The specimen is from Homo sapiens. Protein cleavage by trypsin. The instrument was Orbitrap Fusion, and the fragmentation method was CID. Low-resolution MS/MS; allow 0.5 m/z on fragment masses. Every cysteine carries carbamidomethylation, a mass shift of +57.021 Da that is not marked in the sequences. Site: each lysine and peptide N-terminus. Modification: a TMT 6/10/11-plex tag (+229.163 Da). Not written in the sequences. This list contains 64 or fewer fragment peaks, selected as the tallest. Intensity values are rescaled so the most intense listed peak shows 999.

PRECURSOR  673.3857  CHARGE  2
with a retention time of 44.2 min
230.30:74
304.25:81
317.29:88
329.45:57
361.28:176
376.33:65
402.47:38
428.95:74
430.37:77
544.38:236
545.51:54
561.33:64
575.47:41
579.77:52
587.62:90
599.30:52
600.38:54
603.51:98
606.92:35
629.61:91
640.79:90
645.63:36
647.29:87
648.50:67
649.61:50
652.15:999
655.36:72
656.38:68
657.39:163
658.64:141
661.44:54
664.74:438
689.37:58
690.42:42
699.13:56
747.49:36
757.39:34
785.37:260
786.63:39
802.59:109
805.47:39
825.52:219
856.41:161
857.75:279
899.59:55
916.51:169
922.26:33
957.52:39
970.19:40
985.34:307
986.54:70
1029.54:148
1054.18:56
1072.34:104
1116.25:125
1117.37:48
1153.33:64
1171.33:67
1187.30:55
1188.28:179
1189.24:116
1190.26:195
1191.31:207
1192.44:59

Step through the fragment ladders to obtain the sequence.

A neutral mass of 1344.757 Da follows from the precursor at m/z 673.3857 with charge 2+.

Series: y; read from: C-terminus; start: water plus a proton (19.018):
y(n) 361.28: +342.26 = a gap, perhaps R + W
y(n) 561.33: +200.05 = a gap, perhaps A + E, or L/I + S, or T + V
y(n) 689.37: +128.04 = Q
y(n) 802.59: +113.22 = L/I
y(n) 916.51: +113.92 = N
y(n) 1029.54: +113.03 = L/I
Subtracting the last y ion from MH+: 316.22 = S with the terminal +229.16

The b series is read from the N-terminus and starts from a proton (1.007):
b1 317.29: +316.28 = S with the terminal +229.16
b2 430.37: +113.08 = L/I
b3 544.38: +114.01 = N
b4 657.39: +113.01 = L/I
b5 785.37: +127.98 = Q
b6 856.41: +71.04 = A
b7 985.34: +128.93 = E
b8 1072.34: +87.00 = S
From the end of the b ladder to the whole peptide (MH+, less water): 255.41 = a gap, perhaps R + V

So far the sequence reads SLNLQAES[gap 255.41], with masses in place of the unread parts. Read L as L or I.

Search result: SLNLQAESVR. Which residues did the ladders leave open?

Gap 255.41 -> VR (255.170)
Total: 1344.756 Da calculated, 1344.757 Da from the precursor.

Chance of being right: 99%
Fragment assignments: precursor-18^2 at 664.74; b7 at 985.34; b5 at 785.37; b3 at 544.38; y3 at 361.28; y8 at 916.51; b4 at 657.39; b6 at 856.41; y9 at 1029.54; y7 at 802.59; b8 at 1072.34; b1 at 317.29; b2 at 430.37; y5 at 561.33; y6 at 689.37; b3 iso1 at 545.51; a7 at 957.52